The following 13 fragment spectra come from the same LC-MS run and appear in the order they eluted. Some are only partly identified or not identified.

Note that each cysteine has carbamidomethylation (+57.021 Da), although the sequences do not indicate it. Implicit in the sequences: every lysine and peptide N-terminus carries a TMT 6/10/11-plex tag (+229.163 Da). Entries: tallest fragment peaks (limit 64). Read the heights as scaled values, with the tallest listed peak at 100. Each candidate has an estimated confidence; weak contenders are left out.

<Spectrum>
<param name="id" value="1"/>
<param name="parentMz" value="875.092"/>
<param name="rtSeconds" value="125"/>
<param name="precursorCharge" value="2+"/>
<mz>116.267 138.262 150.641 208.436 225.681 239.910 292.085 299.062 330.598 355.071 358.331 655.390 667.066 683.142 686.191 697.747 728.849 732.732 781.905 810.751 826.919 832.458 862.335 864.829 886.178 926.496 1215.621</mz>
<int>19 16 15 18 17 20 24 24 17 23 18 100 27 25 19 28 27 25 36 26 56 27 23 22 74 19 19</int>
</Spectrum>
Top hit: unidentified

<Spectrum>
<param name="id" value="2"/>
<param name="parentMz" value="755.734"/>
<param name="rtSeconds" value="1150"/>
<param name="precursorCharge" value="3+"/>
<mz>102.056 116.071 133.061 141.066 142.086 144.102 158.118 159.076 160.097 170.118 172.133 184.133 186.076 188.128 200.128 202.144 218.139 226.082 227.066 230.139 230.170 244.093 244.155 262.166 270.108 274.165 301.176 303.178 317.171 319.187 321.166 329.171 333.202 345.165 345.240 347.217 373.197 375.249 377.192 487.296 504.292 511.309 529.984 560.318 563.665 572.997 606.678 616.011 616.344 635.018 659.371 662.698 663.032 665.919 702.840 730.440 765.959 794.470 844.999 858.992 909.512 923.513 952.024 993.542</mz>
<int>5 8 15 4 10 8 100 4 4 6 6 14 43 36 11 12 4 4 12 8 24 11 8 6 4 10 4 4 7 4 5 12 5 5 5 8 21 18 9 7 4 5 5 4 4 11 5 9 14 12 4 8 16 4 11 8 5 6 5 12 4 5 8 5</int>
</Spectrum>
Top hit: KEEKQEAGEEGTEN (confidence 90%)
Protein: Isoform 2 of High mobility group nucleosome-binding domain-containing protein 3 (Hmgn3, Q9DCB1-2)
Identified fragments: 102.06 -> immonium E | 133.06 -> y1 | 230.17 -> tag ion | 244.09 -> y2-H2O | 665.92 -> b5^2 | 730.44 -> b6^2 | 765.96 -> b7^2 | 794.47 -> b8^2 | 858.99 -> b9^2 | 923.51 -> b10^2 | 952.02 -> b11^2 | 993.54 -> b12-H2O^2

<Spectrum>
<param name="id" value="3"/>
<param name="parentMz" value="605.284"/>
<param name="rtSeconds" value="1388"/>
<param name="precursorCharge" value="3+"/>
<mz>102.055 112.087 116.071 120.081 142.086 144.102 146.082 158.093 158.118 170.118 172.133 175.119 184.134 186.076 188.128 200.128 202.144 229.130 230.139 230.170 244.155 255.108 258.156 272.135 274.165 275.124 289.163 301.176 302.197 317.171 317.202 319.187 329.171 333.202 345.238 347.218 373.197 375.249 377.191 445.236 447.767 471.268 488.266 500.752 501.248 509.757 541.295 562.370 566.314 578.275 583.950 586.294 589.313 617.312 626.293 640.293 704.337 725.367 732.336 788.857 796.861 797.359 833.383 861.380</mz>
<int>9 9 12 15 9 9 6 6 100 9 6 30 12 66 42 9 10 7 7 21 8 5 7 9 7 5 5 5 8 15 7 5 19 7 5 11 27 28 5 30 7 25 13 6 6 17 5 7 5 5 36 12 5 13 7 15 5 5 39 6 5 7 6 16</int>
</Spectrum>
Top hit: SGNEDEFRDM[+15.9949]VNR (confidence 99%)
Protein: Alpha-amylase 1 (Amy1, P00687)
Identified fragments: 102.06 -> immonium E | 112.09 -> immonium R-NH3 | 120.08 -> immonium F | 158.09 -> y1-NH3 | 175.12 -> y1 | 230.17 -> tag ion | 272.14 -> y2-NH3 | 289.16 -> y2 | 317.20 -> b1 | 471.27 -> y4-CH4SO | 488.27 -> b3 | 583.95 -> prec-CH4SO^3 | 586.29 -> y5-CH4SO | 589.31 -> a4 | 617.31 -> b4 | 640.29 -> b9^2 | 732.34 -> b5 | 833.38 -> a6 | 861.38 -> b6

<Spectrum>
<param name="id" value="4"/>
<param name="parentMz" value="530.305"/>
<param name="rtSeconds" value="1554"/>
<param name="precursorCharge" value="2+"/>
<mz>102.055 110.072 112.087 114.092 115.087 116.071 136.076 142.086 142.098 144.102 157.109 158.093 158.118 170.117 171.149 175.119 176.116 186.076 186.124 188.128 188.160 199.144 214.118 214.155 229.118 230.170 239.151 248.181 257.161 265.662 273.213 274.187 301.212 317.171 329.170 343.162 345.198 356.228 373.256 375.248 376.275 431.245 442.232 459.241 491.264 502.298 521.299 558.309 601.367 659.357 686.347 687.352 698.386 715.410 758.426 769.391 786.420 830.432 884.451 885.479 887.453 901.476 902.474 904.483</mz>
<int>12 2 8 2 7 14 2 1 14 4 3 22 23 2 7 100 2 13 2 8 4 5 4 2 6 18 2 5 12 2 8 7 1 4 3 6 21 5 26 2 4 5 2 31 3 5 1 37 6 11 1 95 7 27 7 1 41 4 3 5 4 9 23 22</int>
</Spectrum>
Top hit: DNVEVVR (confidence 99%)
Protein: LIM and calponin homology domains 1 (Limch1, A0A571BG24)
Identified fragments: 102.06 -> immonium E | 112.09 -> immonium R-NH3 | 157.11 -> y1-H2O | 158.09 -> y1-NH3 | 171.15 -> int(VV-CO) | 175.12 -> y1 | 186.12 -> int(NV-CO) | 199.14 -> int(VV) | 214.12 -> int(NV) | 229.12 -> int(VE) | 230.17 -> tag ion | 257.16 -> y2-NH3 | 274.19 -> y2 | 343.16 -> int(NVE) | 345.20 -> b1 | 356.23 -> y3-NH3 | 373.26 -> y3 | 431.25 -> a2 | 442.23 -> int(NVEV) | 459.24 -> b2 | 502.30 -> y4 | 521.30 -> prec-H2O^2 | 558.31 -> b3 | 601.37 -> y5 | 659.36 -> a4 | 687.35 -> b4 | 698.39 -> y6-NH3 | 715.41 -> y6 | 758.43 -> a5 | 769.39 -> b5-NH3 | 786.42 -> b5

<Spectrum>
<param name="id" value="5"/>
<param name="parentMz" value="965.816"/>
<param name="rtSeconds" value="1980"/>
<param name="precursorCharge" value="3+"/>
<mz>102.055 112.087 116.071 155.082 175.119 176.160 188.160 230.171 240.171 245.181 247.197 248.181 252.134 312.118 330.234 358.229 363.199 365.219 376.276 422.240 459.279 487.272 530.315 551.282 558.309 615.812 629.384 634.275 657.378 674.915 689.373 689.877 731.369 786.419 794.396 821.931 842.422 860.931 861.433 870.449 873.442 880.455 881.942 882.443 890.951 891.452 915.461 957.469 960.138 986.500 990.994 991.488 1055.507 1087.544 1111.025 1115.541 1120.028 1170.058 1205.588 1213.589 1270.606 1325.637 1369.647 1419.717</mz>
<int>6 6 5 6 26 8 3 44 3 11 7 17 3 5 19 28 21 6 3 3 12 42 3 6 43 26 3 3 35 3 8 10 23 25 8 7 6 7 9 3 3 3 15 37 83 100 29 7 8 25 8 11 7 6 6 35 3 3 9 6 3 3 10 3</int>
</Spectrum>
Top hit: QEAVEEAEPPGLGEGAQSRPAAESTR (confidence 99%)
Protein: 5'-AMP-activated protein kinase subunit gamma-3 (Prkag3, Q8BGM7)
Identified fragments: 102.06 -> immonium E | 112.09 -> immonium R-NH3 | 155.08 -> int(PG) | 175.12 -> y1 | 230.17 -> tag ion | 252.13 -> int(PPG) | 330.23 -> a1 | 358.23 -> b1 | 363.20 -> y3 | 365.22 -> int(PPGL) | 422.24 -> int(PPGLG) | 459.28 -> a2 | 487.27 -> b2 | 530.32 -> a3 | 551.28 -> int(PPGLGE) | 558.31 -> b3 | 615.81 -> y12^2 | 629.38 -> a4 | 657.38 -> b4 | 731.37 -> y7 | 786.42 -> b5 | 842.42 -> y17^2 | 870.45 -> y8-NH3 | 881.94 -> y18-H2O^2 | 882.44 -> y18-NH3^2 | 890.95 -> y18^2 | 891.45 -> y18^2 isotope | 915.46 -> b6 | 957.47 -> y9-NH3 | 960.14 -> prec-NH3^3 | 986.50 -> b7 | 990.99 -> y20^2 | 991.49 -> y20^2 isotope | 1055.51 -> y21^2 | 1087.54 -> a8 | 1111.03 -> y22-H2O^2 | 1115.54 -> b8 | 1120.03 -> y22^2 | 1213.59 -> y12-NH3

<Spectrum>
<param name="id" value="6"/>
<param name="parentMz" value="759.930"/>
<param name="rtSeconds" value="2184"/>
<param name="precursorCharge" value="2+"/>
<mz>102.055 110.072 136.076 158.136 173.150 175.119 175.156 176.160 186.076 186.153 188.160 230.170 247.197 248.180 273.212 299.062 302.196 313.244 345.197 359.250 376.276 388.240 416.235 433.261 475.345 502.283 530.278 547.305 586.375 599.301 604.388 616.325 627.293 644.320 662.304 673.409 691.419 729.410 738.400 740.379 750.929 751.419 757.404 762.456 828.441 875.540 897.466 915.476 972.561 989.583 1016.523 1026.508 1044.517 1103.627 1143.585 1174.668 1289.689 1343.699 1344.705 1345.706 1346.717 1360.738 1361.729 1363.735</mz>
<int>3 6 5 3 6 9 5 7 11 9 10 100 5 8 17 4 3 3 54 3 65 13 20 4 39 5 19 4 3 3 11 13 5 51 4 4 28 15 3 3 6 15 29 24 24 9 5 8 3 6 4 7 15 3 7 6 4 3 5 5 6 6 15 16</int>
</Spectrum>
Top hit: DANNLASEVK (confidence 99%)
Identified fragments: 102.06 -> immonium E | 230.17 -> tag ion | 345.20 -> b1 | 359.25 -> y1-NH3 | 376.28 -> y1 | 388.24 -> a2 | 416.24 -> b2 | 475.35 -> y2 | 502.28 -> a3 | 530.28 -> b3 | 586.38 -> y3-H2O | 604.39 -> y3 | 616.33 -> a4 | 627.29 -> b4-NH3 | 644.32 -> b4 | 673.41 -> y4-H2O | 691.42 -> y4 | 729.41 -> a5 | 740.38 -> b5-NH3 | 750.93 -> prec-H2O^2 | 751.42 -> prec-NH3^2 | 757.40 -> b5 | 762.46 -> y5 | 828.44 -> b6 | 875.54 -> y6 | 897.47 -> b7-H2O | 915.48 -> b7 | 972.56 -> y7-NH3 | 989.58 -> y7 | 1016.52 -> a8 | 1026.51 -> b8-H2O | 1044.52 -> b8 | 1103.63 -> y8 | 1143.59 -> b9 | 1174.67 -> y9

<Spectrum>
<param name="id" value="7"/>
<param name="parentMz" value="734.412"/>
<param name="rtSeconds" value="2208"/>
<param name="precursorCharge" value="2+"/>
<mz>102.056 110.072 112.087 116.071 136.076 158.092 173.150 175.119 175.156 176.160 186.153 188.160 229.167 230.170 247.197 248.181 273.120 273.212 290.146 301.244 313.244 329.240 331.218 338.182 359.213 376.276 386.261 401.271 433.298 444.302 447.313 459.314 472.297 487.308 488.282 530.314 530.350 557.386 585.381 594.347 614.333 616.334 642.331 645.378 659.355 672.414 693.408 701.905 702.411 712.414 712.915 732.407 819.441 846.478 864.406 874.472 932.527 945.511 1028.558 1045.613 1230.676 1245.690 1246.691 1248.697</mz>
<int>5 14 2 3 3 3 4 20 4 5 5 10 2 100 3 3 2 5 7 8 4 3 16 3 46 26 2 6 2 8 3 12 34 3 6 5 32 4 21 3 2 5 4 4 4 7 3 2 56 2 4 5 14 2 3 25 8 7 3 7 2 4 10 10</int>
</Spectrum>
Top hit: ELLSSDAM[+15.9949]K (confidence 99%)
Protein: Inositol polyphosphate-5-phosphatase A (Inpp5a, Q7TNC9)
Identified fragments: 102.06 -> immonium E | 230.17 -> tag ion | 331.22 -> a1 | 359.21 -> b1 | 376.28 -> y1 | 444.30 -> a2 | 459.31 -> y2-CH4SO | 472.30 -> b2 | 530.35 -> y3-CH4SO | 557.39 -> a3 | 585.38 -> b3 | 594.35 -> y3 | 645.38 -> y4-CH4SO | 672.41 -> b4 | 702.41 -> prec-CH4SO^2 | 732.41 -> y5-CH4SO | 819.44 -> y6-CH4SO | 846.48 -> a6 | 874.47 -> b6 | 932.53 -> y7-CH4SO | 945.51 -> b7 | 1045.61 -> y8-CH4SO

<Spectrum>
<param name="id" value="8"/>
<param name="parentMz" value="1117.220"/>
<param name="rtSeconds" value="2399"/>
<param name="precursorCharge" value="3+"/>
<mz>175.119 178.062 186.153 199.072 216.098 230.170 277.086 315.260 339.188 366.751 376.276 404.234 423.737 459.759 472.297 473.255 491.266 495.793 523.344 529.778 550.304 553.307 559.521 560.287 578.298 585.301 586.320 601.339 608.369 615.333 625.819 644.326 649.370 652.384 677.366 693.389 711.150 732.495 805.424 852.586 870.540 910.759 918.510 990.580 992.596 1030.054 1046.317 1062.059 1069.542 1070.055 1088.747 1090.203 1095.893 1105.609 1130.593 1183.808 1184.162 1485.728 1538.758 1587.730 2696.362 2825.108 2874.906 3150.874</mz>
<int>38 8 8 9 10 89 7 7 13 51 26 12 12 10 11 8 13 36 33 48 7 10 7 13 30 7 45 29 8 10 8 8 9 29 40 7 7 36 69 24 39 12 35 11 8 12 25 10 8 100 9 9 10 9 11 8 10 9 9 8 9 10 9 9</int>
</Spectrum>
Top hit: no reliable match

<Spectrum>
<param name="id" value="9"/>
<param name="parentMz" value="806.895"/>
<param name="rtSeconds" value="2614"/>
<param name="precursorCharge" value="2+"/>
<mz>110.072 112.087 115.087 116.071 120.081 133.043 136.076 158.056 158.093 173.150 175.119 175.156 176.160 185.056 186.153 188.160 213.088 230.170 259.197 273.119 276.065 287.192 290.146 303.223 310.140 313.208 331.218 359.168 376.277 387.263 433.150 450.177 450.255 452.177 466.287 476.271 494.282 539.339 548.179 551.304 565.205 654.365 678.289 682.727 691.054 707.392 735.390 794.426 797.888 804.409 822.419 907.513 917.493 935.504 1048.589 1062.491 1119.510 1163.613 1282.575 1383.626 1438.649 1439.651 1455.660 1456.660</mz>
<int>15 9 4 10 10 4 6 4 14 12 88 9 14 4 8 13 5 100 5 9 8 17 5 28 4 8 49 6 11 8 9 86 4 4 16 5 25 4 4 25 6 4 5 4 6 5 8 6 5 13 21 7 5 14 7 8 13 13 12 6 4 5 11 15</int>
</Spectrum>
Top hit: TYGPSSILDCDR (confidence 99%)
Protein: Ubiquitin carboxyl-terminal hydrolase 2 (Usp2, O88623)
Identified fragments: 112.09 -> immonium R-NH3 | 133.04 -> immonium C(cam) | 136.08 -> immonium Y | 158.09 -> y1-NH3 | 175.12 -> y1 | 230.17 -> tag ion | 273.12 -> y2-NH3 | 276.07 -> int(DC) | 290.15 -> y2 | 303.22 -> a1 | 331.22 -> b1 | 433.15 -> y3-NH3 | 450.18 -> y3 | 466.29 -> a2 | 476.27 -> b2-H2O | 494.28 -> b2 | 548.18 -> y4-NH3 | 551.30 -> b3 | 565.21 -> y4 | 678.29 -> y5 | 707.39 -> a5 | 735.39 -> b5 | 794.43 -> a6 | 797.89 -> prec-H2O^2 | 804.41 -> b6-H2O | 822.42 -> b6 | 907.51 -> a7 | 917.49 -> b7-H2O | 935.50 -> b7 | 1048.59 -> b8 | 1062.49 -> y9 | 1119.51 -> y10 | 1163.61 -> b9 | 1282.58 -> y11

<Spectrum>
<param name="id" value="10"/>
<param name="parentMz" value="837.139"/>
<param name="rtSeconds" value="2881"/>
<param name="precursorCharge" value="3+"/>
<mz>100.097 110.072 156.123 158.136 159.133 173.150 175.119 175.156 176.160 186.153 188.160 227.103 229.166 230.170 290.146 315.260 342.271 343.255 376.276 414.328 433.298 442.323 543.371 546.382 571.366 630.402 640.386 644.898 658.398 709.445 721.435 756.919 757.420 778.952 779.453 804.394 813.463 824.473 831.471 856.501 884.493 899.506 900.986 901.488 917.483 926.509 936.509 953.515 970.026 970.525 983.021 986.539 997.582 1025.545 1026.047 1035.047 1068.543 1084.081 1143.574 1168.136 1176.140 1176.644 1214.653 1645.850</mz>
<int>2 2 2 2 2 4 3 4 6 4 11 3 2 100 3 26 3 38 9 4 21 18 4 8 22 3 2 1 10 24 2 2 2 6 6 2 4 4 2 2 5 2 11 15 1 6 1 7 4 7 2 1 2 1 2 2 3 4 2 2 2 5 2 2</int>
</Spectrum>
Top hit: IVESPELSKDEDYLGK (confidence 99%)
Protein: SEC23-interacting protein (Sec23ip, G3X928)
Identified fragments: 227.10 -> int(PE) | 230.17 -> tag ion | 315.26 -> a1 | 343.26 -> b1 | 376.28 -> y1 | 414.33 -> a2 | 433.30 -> y2 | 442.32 -> b2 | 543.37 -> a3 | 546.38 -> y3 | 571.37 -> b3 | 630.40 -> a4 | 640.39 -> b4-H2O | 658.40 -> b4 | 709.45 -> y4 | 721.44 -> b9^2 | 756.92 -> y9^2 | 757.42 -> y9^2 isotope | 778.95 -> b10^2 | 779.45 -> b10^2 isotope | 813.46 -> y10^2 | 824.47 -> y5 | 831.47 -> prec-NH3^3 | 856.50 -> a6 | 884.49 -> b6 | 899.51 -> int(PELSKD) | 900.99 -> b12^2 | 901.49 -> b12^2 isotope | 926.51 -> y12^2 | 953.52 -> y6 | 970.03 -> y13^2 | 970.53 -> y13^2 isotope | 997.58 -> b7 | 1025.55 -> y14-H2O^2 | 1026.05 -> y14-H2O^2 isotope | 1068.54 -> y7 | 1084.08 -> y15^2

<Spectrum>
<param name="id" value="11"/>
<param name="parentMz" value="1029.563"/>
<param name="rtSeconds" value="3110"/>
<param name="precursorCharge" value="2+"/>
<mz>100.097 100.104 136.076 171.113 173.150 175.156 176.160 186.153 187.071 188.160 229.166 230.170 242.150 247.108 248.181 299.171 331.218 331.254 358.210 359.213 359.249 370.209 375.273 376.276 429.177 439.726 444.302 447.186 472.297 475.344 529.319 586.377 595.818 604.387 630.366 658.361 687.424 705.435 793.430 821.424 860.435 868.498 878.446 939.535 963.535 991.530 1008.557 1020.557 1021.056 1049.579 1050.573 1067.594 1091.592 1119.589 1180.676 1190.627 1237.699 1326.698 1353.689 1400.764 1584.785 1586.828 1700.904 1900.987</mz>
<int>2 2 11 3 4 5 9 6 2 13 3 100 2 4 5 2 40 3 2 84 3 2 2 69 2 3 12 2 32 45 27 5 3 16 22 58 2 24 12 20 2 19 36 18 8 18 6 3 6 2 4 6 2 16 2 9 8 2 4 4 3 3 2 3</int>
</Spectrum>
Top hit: ELGEYGLQAYTEVK (confidence 99%)
Protein: Aldehyde dehydrogenase, mitochondrial (Aldh2, P47738)
Identified fragments: 136.08 -> immonium Y | 171.11 -> int(LG) | 187.07 -> int(GE) | 230.17 -> tag ion | 242.15 -> int(LQ) | 299.17 -> int(GLQ) | 331.22 -> a1 | 359.21 -> b1 | 359.25 -> y1-NH3 | 370.21 -> int(GLQA) | 376.28 -> y1 | 444.30 -> a2 | 472.30 -> b2 | 475.34 -> y2 | 529.32 -> b3 | 586.38 -> y3-H2O | 604.39 -> y3 | 630.37 -> a4 | 658.36 -> b4 | 687.42 -> y4-H2O | 705.44 -> y4 | 793.43 -> a5 | 821.42 -> b5 | 860.44 -> b6-H2O | 868.50 -> y5 | 878.45 -> b6 | 939.54 -> y6 | 963.54 -> a7 | 991.53 -> b7 | 1020.56 -> prec-H2O^2 | 1021.06 -> prec-NH3^2 | 1049.58 -> y7-H2O | 1050.57 -> y7-NH3 | 1067.59 -> y7 | 1091.59 -> a8 | 1119.59 -> b8 | 1180.68 -> y8 | 1190.63 -> b9 | 1237.70 -> y9 | 1353.69 -> b10 | 1400.76 -> y10 | 1586.83 -> y12

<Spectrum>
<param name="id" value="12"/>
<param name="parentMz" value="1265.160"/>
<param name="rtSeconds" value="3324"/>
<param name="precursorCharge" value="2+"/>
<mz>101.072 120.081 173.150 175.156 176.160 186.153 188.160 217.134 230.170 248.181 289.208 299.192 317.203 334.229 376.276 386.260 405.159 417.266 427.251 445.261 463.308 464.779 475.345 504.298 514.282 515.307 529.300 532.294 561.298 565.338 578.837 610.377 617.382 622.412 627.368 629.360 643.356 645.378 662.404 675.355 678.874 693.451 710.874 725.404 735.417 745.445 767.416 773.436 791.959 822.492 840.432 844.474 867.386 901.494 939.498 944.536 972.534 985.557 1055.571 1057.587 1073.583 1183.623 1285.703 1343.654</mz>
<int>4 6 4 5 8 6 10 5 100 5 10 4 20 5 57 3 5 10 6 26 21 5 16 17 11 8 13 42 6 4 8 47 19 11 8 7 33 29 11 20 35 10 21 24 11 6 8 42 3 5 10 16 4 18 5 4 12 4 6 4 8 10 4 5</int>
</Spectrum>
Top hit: SQSLQAGATICPFVDDFSK (confidence 99%)
Protein: Isoform 3 of Titin (Ttn, A2ASS6-3)
Identified fragments: 101.07 -> immonium Q | 120.08 -> immonium F | 230.17 -> tag ion | 289.21 -> a1 | 317.20 -> b1 | 376.28 -> y1 | 405.16 -> int(CPF) | 417.27 -> a2 | 427.25 -> b2-H2O | 445.26 -> b2 | 463.31 -> y2 | 504.30 -> a3 | 514.28 -> b3-H2O | 532.29 -> b3 | 610.38 -> y3 | 617.38 -> a4 | 627.37 -> b4-H2O | 645.38 -> b4 | 725.40 -> y4 | 745.45 -> a5 | 773.44 -> b5 | 840.43 -> y5 | 844.47 -> b6 | 901.49 -> b7 | 939.50 -> y6 | 944.54 -> a8 | 972.53 -> b8 | 1055.57 -> b9-H2O | 1073.58 -> b9 | 1183.62 -> y8 | 1343.65 -> y9

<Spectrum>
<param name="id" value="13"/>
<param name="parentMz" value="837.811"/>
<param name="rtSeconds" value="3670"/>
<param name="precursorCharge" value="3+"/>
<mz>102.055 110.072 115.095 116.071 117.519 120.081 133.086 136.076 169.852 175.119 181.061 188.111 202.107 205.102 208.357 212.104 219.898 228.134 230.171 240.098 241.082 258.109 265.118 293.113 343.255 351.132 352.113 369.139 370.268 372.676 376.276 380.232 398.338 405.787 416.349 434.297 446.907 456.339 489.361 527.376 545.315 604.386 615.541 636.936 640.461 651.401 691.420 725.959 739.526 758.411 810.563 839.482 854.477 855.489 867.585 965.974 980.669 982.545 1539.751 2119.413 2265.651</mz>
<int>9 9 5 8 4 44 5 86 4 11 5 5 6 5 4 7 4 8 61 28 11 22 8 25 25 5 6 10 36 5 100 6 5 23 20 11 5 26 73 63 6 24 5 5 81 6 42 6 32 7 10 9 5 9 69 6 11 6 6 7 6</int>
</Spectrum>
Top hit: LLAIVAGLYEQEQYSDLK (confidence 99%)
Protein: Rabankyrin-5 (Ankfy1, Q810B6)
Identified fragments: 102.06 -> immonium E | 136.08 -> immonium Y | 228.13 -> int(VAG) | 230.17 -> tag ion | 240.10 -> int(EQ-H2O) | 258.11 -> int(EQ) | 265.12 -> int(YE-CO) | 293.11 -> int(YE) | 343.26 -> b1 | 376.28 -> y1 | 456.34 -> b2 | 489.36 -> y2 | 527.38 -> b3 | 604.39 -> y3 | 640.46 -> b4 | 691.42 -> y4 | 739.53 -> b5 | 810.56 -> b6 | 854.48 -> y5 | 867.59 -> b7 | 980.67 -> b8 | 982.55 -> y6

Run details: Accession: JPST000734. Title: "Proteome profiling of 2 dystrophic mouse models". The sample was prepared from Mus musculus. Experimental condition: strain: C57BL/6 background; material: tibialis anterior muscle; health: mixed: healthy and Duchenne muscular dystrophy models; time: 16 weeks of age; multiplexed genotypes: wild type, mdx, mdx52 (3 mice each); fraction: IEF fraction 32. Protease used: trypsin. Mass spectrometer Q Exactive, fragmentation HCD.